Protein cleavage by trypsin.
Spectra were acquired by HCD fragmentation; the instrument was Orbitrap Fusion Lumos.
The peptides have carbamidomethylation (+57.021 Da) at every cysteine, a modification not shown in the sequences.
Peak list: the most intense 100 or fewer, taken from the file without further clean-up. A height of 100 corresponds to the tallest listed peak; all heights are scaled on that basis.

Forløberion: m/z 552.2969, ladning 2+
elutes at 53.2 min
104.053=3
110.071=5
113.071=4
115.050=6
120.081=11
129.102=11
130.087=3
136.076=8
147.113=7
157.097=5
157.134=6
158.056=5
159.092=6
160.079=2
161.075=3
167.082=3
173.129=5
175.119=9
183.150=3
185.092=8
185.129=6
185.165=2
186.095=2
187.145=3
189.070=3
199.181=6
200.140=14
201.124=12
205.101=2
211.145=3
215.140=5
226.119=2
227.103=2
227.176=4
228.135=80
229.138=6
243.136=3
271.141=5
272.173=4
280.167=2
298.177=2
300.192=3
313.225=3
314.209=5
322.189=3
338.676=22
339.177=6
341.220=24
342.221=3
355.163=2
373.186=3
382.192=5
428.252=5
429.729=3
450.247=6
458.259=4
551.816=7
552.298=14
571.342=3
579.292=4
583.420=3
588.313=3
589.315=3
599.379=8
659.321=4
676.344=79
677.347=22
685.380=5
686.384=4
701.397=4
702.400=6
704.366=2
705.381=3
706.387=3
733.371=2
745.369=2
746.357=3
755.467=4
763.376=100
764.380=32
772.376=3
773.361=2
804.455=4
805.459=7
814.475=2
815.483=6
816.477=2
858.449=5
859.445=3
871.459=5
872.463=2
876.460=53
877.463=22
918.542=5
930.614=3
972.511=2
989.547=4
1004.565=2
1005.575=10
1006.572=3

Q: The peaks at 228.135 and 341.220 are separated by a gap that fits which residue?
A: The gap equals 113.085 and corresponds to leucine or isoleucine (L/I), which has a residue mass of 113.084.

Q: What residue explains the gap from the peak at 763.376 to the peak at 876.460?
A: Observed difference: 113.084. Matching residue: leucine or isoleucine (L/I). Residue mass: 113.084.

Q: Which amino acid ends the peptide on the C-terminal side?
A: It is arginine (R).

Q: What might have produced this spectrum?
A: [Carbamyl]-AILSPEQFR
Probability: 0.85
Other possibilities: something else (0.15)

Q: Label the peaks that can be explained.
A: y1 (175.119), y2 (322.189), y3 (450.247), y4 (579.292), y5 (676.344), y5^2 (338.676), y6 (763.376), y6^2 (382.192), y7 (876.460), y8 (989.547), b1 (115.050), b2 (228.135), b3 (341.220), b4 (428.252), y5-17 (659.321), y6-18 (745.369), y6-17 (746.357), y6-18^2 (373.186), y7-18 (858.449), y7-18^2 (429.729), y8-17 (972.511), a2 (200.140), a3 (313.225), prec^2 (552.298), SP-28 internal (157.097), SP-18 internal (167.082), LS-28 internal (173.129), SP internal (185.092), IL-28 internal (199.181), LS internal (201.124), PE internal (227.103), IL internal (227.176), LSP-18 internal (280.167), LSP internal (298.177), ILS internal (314.209), PEQ internal (355.163), immonium F (120.081), SP internal isotope (186.095), b2 isotope (229.138), y5^2 isotope (339.177), b3 isotope (342.221), y5 isotope (677.347), y6 isotope (764.380), y7-18 isotope (859.445), y7 isotope (877.463)